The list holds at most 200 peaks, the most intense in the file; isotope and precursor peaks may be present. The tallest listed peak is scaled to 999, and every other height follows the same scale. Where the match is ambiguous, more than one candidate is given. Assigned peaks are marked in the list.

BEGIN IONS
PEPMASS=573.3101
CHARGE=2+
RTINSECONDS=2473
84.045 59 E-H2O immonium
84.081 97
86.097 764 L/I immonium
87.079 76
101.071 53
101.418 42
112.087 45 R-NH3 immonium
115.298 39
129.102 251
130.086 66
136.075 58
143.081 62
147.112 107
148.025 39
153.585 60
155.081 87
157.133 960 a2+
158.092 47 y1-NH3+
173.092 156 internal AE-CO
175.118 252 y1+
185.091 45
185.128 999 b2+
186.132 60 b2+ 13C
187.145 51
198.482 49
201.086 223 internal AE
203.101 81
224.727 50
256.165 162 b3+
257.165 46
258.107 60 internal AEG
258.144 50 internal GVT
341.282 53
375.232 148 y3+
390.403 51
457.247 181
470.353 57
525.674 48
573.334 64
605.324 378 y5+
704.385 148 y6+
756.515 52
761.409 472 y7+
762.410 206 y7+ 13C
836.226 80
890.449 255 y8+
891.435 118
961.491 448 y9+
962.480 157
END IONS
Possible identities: {"ALAEGVTESLR": "99%"}
Formula: C48H84N14O18 | Calculated mass: 1144.6088 Da | Share of listed intensity explained: 73% | Backbone bonds with an ion: 7 of 10 | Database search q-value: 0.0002 | Taxon: Nitrospira moscoviensis | Precursor neutral mass: 1144.606 Da | Stretches of unproven order: A1-L2, T7-E8, S9-L10

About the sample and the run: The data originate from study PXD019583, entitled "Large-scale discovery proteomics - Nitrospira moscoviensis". Organism of origin: Nitrospira moscoviensis. Experimental condition: run type: fraction series; strain: M-1; genome: NZ_CP011801.1; material: cells; medium: NOB mineral salts medium with nitrite; setting: membrane bioreactor, steady state; extract: soluble protein fraction, high pH reversed-phase fractionated; fraction: high pH fraction 2. The proteins were cleaved with trypsin. These spectra were measured on Q Exactive.